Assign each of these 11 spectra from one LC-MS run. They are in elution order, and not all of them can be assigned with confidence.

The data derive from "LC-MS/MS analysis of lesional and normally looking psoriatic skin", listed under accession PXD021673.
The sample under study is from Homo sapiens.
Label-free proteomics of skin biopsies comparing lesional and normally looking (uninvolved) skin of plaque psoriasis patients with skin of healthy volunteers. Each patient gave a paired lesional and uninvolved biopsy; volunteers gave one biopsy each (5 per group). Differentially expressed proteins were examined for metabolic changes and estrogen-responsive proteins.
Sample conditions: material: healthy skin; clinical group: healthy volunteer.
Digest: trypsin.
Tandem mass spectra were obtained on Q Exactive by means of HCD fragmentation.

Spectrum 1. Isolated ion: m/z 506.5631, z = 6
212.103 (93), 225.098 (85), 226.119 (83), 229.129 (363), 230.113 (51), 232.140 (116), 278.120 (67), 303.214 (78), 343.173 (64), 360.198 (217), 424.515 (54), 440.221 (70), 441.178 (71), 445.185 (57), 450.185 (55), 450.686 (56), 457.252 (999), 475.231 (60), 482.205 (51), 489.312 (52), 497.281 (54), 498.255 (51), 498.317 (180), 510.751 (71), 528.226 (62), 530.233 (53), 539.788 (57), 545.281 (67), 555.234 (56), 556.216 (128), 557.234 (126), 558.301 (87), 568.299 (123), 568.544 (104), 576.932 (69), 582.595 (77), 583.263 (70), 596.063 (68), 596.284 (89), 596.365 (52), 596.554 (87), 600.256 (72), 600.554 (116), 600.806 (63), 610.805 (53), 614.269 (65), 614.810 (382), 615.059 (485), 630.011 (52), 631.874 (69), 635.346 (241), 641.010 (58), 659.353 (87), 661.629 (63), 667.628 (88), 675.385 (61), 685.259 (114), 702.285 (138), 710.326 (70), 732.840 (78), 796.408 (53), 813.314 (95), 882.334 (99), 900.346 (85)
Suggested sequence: QGSYHEQSVDRSGHSGYHHSHTTPQGR isolated at M+2 - low, 55%; alternatively QGSYHEQ[+0.9840]SVDRSGHSGYHHSHTTPQGR isolated at M+1 - very low, 30%; alternatively Q[+0.9840]GSYHEQSVDRSGHSGYHHSHTTPQGR isolated at M+1 - very low, 5%
A deamidated peptide is hard to tell from a heavier isotope of the unmodified one.
From protein: Filaggrin (FLG, P20930)
Identified fragments, assuming the first:
225.10: internal HS
226.12: internal PQ
229.13: y4++
232.14: y2
278.12: b5-H2O++
343.17: y3-NH3
360.20: y3
440.22: y4-NH3
445.19: internal GSYH
450.19: b8-H2O++
450.69: b8-H2O++ isotope
457.25: y4
510.75: y9++
555.23: b5-H2O
556.22: b5-NH3
557.23: b10-H2O++
558.30: y5
582.60: y16+++
659.35: y6
685.26: b6-NH3
702.29: b6
732.84: y13++
796.41: y7
813.31: b7-NH3
900.35: b8-NH3

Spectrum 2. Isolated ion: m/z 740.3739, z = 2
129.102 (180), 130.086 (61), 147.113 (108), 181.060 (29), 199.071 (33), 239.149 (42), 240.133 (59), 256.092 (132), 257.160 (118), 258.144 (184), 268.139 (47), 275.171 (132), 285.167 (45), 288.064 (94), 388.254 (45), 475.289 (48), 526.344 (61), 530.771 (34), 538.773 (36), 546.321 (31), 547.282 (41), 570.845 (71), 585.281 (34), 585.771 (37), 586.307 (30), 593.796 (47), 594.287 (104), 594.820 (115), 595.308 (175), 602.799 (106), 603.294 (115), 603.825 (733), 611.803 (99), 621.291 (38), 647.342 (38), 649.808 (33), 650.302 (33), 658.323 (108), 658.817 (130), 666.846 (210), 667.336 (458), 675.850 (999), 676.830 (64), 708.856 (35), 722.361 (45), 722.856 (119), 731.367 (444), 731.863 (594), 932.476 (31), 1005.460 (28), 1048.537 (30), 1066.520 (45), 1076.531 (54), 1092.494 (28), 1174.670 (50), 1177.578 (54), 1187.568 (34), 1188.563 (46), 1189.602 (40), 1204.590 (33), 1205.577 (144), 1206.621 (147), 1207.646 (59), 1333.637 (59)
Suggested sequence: QRLKC[+305.0682]ASLQK - high, 90%
Mods: glutathionylation on C5
From protein: Albumin (ALB, P02768)
Identified fragments:
129.10: y1-H2O
130.09: y1-NH3
147.11: y1
257.16: y2-H2O
258.14: y2-NH3
268.14: b2-NH3
275.17: y2
285.17: b2
388.25: y3
475.29: y4
526.34: b4
546.32: y5
594.29: b8-H2O++
603.29: b8++
658.32: b9-H2O++
667.34: y9-H2O++
731.37: prec-H2O++
731.86: prec-NH3++
1005.46: b6
1092.49: b7
1177.58: y8-H2O
1187.57: b8-H2O
1188.56: b8-NH3
1205.58: b8
1333.64: b9

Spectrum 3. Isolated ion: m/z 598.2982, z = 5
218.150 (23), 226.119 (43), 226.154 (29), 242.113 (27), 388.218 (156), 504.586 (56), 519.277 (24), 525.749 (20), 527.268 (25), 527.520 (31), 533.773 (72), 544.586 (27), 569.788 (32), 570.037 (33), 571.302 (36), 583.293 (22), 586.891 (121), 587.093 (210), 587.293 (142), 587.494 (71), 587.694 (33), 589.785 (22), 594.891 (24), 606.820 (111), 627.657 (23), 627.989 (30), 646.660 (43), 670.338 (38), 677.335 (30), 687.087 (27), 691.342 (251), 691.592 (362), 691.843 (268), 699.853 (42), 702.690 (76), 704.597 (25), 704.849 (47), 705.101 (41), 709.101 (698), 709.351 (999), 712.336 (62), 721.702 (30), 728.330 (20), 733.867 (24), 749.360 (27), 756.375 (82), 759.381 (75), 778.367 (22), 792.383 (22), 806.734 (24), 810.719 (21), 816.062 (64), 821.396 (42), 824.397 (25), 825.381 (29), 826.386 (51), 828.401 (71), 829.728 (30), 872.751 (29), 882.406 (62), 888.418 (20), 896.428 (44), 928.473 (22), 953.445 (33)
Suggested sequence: GPAGERGSP[+15.9949]GPAGPKGSP[+15.9949]GEAGRP[+15.9949]GEAGLP[+15.9949]GAK - moderate, 70%
Identified fragments:
218.15: y2
226.12: b3
242.11: internal P[+15.9949]GA
388.22: y4
504.59: y16+++
525.75: b12++
571.30: y12++
586.89: y32^5
587.09: y32^5 isotope
587.29: y32^5 2nd isotope
587.49: y32^5 3rd isotope
594.89: prec-NH3^5
606.82: y13++
627.66: y20+++
627.99: y20+++ isotope
646.66: y21+++
670.34: y22+++
691.34: y15-NH3++
691.84: y15-NH3++ isotope
699.85: y15++
702.69: y23+++
712.34: b8
721.70: y24+++
756.38: y16++
759.38: y25+++
810.72: b27+++
825.38: b9
828.40: y18++
829.73: b28+++
882.41: b10
888.42: b20++
928.47: y10

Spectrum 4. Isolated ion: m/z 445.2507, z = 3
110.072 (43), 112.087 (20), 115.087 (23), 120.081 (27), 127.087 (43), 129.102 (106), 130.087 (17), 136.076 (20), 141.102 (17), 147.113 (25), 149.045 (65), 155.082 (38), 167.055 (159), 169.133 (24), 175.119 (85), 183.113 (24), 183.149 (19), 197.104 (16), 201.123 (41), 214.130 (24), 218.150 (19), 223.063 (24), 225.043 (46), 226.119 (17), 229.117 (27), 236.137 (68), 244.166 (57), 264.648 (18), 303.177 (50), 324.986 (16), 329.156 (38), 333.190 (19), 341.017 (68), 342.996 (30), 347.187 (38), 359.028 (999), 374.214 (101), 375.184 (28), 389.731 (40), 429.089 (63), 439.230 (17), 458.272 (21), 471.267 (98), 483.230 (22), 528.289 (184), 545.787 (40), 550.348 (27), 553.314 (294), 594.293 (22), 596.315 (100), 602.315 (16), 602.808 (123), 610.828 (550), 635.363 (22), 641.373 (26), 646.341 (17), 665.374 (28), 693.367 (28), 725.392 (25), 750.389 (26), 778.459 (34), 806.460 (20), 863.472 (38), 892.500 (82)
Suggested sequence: IDGRPGPIGPAGAR - very high, 99%
Mods: none
From protein: Collagen alpha-2(I) chain (COL1A2, P08123)
Identified fragments:
112.09: immonium R-NH3
127.09: internal PG-CO
155.08: internal PG
175.12: y1
201.12: a2
214.13: internal GR
226.12: internal GPA
229.12: b2
236.14: y5++
264.65: y6++
303.18: y3
329.16: internal DGR
347.19: b7++
374.21: y4
471.27: y5
528.29: y6
553.31: y12++
596.32: b6
602.32: y13-NH3++
610.83: y13++
641.37: y7
665.37: a7
693.37: b7
863.47: b9
892.50: y10

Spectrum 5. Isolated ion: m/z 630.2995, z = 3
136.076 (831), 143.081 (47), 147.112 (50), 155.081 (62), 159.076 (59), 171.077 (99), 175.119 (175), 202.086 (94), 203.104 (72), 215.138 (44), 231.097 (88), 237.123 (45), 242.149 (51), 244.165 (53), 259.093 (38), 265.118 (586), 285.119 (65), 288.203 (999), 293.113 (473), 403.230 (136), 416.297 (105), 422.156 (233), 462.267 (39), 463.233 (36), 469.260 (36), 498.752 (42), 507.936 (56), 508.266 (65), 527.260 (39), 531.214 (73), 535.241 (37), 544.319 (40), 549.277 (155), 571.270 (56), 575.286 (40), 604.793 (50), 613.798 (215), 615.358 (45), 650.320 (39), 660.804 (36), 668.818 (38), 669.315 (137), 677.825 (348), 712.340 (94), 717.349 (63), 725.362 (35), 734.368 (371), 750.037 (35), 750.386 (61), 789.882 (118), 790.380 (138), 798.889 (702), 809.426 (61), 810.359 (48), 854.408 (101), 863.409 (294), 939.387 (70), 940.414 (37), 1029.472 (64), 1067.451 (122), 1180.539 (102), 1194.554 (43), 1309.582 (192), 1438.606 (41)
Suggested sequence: YEELQQ[+0.9840]TAGRHGDDLR - very high, 98%
Mods: deamidation on Q6
From protein: Keratin, type II cytoskeletal 5 (KRT5, P13647)
Identified fragments:
136.08: immonium Y
175.12: y1
203.10: internal Q[+0.9840]T-CO
231.10: internal Q[+0.9840]T
242.15: internal LQ
259.09: internal EE
265.12: a2
288.20: y2
293.11: b2
403.23: y3
422.16: b3
463.23: y8++
498.75: y9++
535.24: b4
549.28: y10++
604.79: y11-H2O++
613.80: y11++
668.82: y12-H2O++
669.32: y12-NH3++
677.83: y12++
712.34: y6
725.36: y13-H2O++
734.37: y13++
789.88: y14-H2O++
790.38: y14-NH3++
798.89: y14++
854.41: y15-H2O++
863.41: y15++

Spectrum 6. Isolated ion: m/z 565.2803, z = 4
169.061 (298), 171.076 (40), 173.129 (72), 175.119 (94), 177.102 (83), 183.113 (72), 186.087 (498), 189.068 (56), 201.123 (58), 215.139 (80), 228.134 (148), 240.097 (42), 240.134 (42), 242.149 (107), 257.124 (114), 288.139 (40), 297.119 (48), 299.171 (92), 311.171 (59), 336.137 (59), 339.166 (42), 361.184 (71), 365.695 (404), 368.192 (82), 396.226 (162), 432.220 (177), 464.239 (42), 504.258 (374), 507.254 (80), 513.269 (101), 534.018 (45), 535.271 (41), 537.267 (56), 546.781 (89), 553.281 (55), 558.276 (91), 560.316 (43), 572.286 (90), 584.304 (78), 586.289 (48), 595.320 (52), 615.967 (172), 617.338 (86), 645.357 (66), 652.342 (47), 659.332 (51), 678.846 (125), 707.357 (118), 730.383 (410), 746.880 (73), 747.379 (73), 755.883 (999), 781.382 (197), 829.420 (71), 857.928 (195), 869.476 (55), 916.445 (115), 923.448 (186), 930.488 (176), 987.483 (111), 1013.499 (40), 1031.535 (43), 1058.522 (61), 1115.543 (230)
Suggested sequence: GQAGVMGFPGP[+15.9949]KGAAGEP[+15.9949]GKAGER - moderate, 70%; alternatively GQAGVMGFP[+15.9949]GPKGAAGEP[+15.9949]GKAGER - very low, 5%
The fragments leave the site open.
Identified fragments, assuming the first:
169.06: b2-NH3
171.08: internal GP[+15.9949]
175.12: y1
186.09: b2
189.07: internal MG
228.13: internal AGV
240.10: b3-NH3
242.15: internal P[+15.9949]K
257.12: b3
288.14: internal GVM
297.12: b4-NH3
299.17: internal GP[+15.9949]K
336.14: internal MGF
361.18: y3
365.70: y7++
396.23: internal PGP[+15.9949]K
432.22: y4
504.26: y16+++
553.28: y17+++
558.28: y12++
560.32: y5
572.29: b12++
615.97: y19+++
617.34: y6
678.85: y14++
707.36: y15++
730.38: y7
746.88: y16-H2O++
747.38: y16-H2O++ isotope
755.88: y16++
829.42: y17++
857.93: y18++
916.45: y9
923.45: y19++
987.48: y10
1058.52: y11
1115.54: y12

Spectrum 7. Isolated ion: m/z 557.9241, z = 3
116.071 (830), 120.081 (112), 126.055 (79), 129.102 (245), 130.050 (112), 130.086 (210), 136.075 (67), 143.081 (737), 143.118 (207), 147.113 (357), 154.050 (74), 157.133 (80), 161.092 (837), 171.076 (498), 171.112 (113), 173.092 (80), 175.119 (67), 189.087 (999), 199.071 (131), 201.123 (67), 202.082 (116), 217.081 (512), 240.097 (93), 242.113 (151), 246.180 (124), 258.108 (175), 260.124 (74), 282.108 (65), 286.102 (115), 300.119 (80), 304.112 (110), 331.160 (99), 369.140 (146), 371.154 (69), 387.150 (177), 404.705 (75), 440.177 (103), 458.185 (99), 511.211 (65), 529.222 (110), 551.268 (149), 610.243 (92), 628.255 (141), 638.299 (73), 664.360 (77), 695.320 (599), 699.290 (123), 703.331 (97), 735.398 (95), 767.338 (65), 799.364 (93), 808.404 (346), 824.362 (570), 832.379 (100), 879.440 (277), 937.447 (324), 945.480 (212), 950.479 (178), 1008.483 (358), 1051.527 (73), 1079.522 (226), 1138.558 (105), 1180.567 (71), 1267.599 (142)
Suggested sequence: STSESTAALGC[+305.0682]LVK - high, 85%
Mods: glutathionylation on C11
Identified fragments:
129.10: y1-H2O
130.09: y1-NH3
147.11: y1
161.09: a2
171.08: b2-H2O
189.09: b2
242.11: internal STA-H2O
246.18: y2
258.11: b3-H2O
260.12: internal STA
286.10: internal SES-H2O
304.11: internal SES
331.16: internal STAA
387.15: b4-H2O
767.34: y4
824.36: y5
937.45: y6
1008.48: y7
1079.52: y8
1180.57: y9
1267.60: y10

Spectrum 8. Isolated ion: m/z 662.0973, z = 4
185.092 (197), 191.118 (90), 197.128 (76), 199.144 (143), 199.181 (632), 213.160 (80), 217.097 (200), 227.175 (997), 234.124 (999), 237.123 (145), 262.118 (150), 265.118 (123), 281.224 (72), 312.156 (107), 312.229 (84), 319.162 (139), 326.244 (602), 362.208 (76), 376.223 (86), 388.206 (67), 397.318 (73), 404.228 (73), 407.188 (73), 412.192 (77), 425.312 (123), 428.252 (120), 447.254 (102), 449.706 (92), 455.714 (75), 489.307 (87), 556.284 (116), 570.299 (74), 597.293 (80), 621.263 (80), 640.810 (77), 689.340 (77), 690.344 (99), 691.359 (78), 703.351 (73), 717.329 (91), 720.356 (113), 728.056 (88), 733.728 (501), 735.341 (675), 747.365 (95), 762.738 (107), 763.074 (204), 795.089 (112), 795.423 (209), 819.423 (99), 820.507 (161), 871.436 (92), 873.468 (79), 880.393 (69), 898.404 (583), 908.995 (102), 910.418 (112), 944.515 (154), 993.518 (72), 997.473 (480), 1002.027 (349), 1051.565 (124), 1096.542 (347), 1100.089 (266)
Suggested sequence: NFPSPVDAAFRQGHNSVFLIKGDK isolated at M+1 - very high, 99%
Mods: none
From protein: Hemopexin (HPX, P02790)
Identified fragments:
234.12: a2
262.12: b2
312.16: internal PVD
319.16: y3
447.25: y4
733.73: y20+++
762.74: y21+++
763.07: y21+++ isotope
795.09: b22+++
795.42: b22+++ isotope
873.47: y15++
909.00: y16++
944.52: y17++
993.52: y18-NH3++
1002.03: y18++
1051.57: y19++
1100.09: y20++

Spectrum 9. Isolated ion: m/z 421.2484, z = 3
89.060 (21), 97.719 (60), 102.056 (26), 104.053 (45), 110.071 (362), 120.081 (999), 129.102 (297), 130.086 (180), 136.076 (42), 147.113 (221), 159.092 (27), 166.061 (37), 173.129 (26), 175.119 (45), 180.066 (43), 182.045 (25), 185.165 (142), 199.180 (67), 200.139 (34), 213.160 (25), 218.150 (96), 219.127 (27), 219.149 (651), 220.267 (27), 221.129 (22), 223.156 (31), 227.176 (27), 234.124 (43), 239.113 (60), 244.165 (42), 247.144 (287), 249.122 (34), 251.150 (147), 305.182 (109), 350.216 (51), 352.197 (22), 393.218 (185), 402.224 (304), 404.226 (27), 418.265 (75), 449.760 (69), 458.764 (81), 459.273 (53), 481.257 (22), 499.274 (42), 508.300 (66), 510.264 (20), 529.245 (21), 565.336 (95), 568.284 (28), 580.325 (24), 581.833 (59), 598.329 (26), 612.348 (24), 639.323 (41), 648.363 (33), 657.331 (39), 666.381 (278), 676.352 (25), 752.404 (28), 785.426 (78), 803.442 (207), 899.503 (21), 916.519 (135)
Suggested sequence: VFVLHTFLSAK - very high, 99%
Mods: none
From protein: Beta-2-syntrophin (SNTB2, Q13425)
Identified fragments:
110.07: immonium H
120.08: immonium F
129.10: y1-H2O
130.09: y1-NH3
147.11: y1
185.17: internal VL-CO
200.14: y2-H2O
213.16: internal VL
218.15: y2
219.15: a2
221.13: internal TF-CO
223.16: internal LH-CO
239.11: internal HT
247.14: b2
249.12: internal TF
251.15: internal LH
305.18: y3
350.22: internal VLH
352.20: internal LHT
393.22: y7-H2O++
402.22: y7++
418.27: y4
449.76: y8-H2O++
458.76: y8++
508.30: y9++
565.34: y5
581.83: y10++
666.38: y6
785.43: y7-H2O
803.44: y7
899.50: y8-NH3
916.52: y8

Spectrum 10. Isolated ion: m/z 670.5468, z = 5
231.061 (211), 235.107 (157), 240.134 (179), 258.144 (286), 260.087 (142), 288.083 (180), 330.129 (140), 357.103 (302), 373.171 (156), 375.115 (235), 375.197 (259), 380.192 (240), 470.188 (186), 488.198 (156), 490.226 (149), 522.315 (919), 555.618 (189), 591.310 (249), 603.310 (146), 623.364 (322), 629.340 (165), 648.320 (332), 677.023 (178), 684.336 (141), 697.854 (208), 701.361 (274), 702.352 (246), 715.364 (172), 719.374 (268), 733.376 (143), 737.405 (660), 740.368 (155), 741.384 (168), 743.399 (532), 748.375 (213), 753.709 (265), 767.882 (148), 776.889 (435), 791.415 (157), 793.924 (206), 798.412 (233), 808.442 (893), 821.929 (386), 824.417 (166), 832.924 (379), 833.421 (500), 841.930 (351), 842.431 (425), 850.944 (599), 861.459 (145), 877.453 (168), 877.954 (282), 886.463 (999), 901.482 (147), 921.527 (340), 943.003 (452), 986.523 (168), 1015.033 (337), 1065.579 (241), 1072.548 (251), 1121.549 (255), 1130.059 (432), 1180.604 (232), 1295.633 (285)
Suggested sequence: LGLSFNSISAVDN[+0.9840]GSLANTPHLRELHLDNNK isolated at M+1 - high, 90%
Mods: deamidation on N13
From protein: Decorin (DCN, P07585)
Identified fragments:
231.06: internal DN[+0.9840]
235.11: internal SF
240.13: internal GLS-H2O
258.14: internal GLS
260.09: internal N[+0.9840]GS
288.08: internal DN[+0.9840]G
330.13: internal VDN[+0.9840]
373.17: internal SAVD
375.12: internal DN[+0.9840]GS
375.20: y3
380.19: internal ELH
490.23: y4
591.31: y15+++
603.31: y5
677.02: y18+++
701.36: b7-H2O
702.35: b7-NH3
715.36: y19+++
719.37: b7
740.37: y6
743.40: y12++
753.71: y20+++
793.92: y13++
842.43: y14-NH3++
850.94: y14++
877.45: y15-H2O++
877.95: y15-NH3++
886.46: y15++
901.48: b9-H2O
943.00: y16++
986.52: y17++
1015.03: y18++
1072.55: y19++
1130.06: y20++

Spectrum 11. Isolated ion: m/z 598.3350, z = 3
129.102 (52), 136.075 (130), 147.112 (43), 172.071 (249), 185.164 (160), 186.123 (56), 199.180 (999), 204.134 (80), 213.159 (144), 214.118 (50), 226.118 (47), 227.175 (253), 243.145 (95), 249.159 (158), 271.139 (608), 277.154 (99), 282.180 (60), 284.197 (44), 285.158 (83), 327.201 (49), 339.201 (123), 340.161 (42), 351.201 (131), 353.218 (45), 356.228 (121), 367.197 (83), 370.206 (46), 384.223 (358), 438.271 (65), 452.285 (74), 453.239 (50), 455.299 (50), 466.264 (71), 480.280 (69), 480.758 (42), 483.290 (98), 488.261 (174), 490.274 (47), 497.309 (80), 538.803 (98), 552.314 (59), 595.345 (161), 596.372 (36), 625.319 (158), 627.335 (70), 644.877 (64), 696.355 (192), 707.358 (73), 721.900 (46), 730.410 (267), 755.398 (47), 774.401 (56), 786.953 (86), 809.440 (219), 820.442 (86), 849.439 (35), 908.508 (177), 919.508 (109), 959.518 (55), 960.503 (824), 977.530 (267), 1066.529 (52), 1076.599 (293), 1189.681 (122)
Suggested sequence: unassigned